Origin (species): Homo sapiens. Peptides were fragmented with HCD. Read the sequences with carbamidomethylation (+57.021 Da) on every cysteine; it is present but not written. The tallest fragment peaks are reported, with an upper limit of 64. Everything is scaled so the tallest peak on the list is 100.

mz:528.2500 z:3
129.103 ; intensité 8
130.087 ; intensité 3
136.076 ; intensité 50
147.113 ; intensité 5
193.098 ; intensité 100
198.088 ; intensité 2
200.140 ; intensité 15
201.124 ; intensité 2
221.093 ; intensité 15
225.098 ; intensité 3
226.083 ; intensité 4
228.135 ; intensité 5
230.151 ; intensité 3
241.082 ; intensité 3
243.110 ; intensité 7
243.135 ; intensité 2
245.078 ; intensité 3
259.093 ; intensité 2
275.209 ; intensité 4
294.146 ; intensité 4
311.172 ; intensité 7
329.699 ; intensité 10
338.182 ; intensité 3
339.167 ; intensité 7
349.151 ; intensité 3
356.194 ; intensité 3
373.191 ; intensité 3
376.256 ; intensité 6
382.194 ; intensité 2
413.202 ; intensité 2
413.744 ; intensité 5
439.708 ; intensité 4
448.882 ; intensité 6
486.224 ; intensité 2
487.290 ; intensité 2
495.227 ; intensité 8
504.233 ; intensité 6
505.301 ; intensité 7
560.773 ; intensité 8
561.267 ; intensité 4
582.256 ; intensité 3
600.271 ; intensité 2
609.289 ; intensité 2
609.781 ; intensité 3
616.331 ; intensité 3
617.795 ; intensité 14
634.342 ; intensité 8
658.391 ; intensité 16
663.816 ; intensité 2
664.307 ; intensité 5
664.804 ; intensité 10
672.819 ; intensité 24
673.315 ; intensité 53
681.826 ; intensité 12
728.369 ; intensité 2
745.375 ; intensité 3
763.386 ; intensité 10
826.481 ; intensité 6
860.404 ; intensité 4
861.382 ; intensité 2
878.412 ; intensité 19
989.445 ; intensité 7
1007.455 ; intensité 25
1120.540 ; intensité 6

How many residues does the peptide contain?
13 residues in total.

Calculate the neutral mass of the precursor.
1581.728 Da, i.e. (m/z − 1.00728) × 3.

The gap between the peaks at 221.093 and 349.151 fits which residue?
Here the gap is 128.058, a match for glutamine (Q) with its residue mass of 128.059.

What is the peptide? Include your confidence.
GYQNIEDEEETKK (prob. 0.99)

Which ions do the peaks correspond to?
y1-H2O+ 129.103, y1-NH3+ 130.087, imm. Y 136.076, y1+ 147.113, a2+ 193.098, int. NI-CO 200.140, b2+ 221.093, int. NI 228.135, int. TK 230.151, int. EE-H2O 241.082, int. QN 243.110, int. IE 243.135, int. ED 245.078, int. EE 259.093, y2+ 275.209, b3+ 349.151, int. QNI 356.194, y6-H2O++ 373.191, y3+ 376.256, y6++ 382.194, y7++ 439.708, y4-H2O+ 487.290, y8-H2O++ 495.227, y8++ 504.233, y4+ 505.301, y9++ 560.773, y5-H2O+ 616.331, y10++ 617.795, y5+ 634.342, y11-H2O++ 672.819, y11-NH3++ 673.315, y11++ 681.826, y6-H2O+ 745.375, y6+ 763.386, y7-H2O+ 860.404, y7-NH3+ 861.382, y7+ 878.412, y8-H2O+ 989.445, y8+ 1007.455, y9+ 1120.540

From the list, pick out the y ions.
y1, y2, y3, y4, y5, y6, y7, y8, y9, y10 and y11.

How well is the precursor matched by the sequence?
Referenced to the computed m/z of 528.2459, the error is +7.8 ppm.